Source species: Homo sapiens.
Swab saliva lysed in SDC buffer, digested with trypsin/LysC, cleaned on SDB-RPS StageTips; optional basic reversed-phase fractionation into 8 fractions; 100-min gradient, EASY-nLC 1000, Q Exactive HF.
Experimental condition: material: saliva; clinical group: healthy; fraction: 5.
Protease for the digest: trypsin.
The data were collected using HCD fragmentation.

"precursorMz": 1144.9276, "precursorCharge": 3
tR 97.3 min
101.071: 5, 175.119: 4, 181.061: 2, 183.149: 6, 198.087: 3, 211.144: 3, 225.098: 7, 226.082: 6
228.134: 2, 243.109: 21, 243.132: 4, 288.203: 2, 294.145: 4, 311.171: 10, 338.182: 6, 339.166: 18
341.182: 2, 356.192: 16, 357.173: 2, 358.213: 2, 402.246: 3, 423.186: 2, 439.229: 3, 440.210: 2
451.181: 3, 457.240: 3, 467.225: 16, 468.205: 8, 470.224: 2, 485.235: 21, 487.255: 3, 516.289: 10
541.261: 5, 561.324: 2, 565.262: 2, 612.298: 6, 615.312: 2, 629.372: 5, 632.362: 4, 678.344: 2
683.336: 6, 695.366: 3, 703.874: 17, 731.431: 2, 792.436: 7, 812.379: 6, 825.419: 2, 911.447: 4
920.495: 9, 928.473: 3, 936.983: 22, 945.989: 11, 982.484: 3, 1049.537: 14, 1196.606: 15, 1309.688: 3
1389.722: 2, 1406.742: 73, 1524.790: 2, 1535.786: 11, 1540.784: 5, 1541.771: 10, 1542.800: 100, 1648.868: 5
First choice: WTLLQ(+0.98)EQGTKTVRQNLEPLFEQYINNLR, 20% / WTLLQEQGTKTVRQN(+0.98)LEPLFEQYINNLR, 20% / WTLLQEQ(+0.98)GTKTVRQNLEPLFEQYINNLR, 20% / WTLLQEQGTKTVRQNLEPLFEQYINNLR via the M+1 peak, 15%
Measured neutral mass: 3431.761 Da
Fragment ions for the leading candidate: immonium Q 101.071, y1 175.119, PL-CO internal 183.149, PL internal 211.144, NL internal 228.134, QN internal 243.109, LQ(+0.98) internal 243.132, y2 288.203, QNL internal 356.192, PLF internal 358.213, y3 402.246, QNLE internal 485.235, EPLF internal 487.255, y4 516.289, PLFEQ internal 615.312, y5 629.372, y11-NH3^2 695.366, y11^2 703.874, y6 792.436, y7 920.495, y15-H2O^2 936.983, y15^2 945.989, y8 1049.537, y9 1196.606, y10 1309.688, y11-NH3 1389.722, y11 1406.742, y12 1535.786, y13 1648.868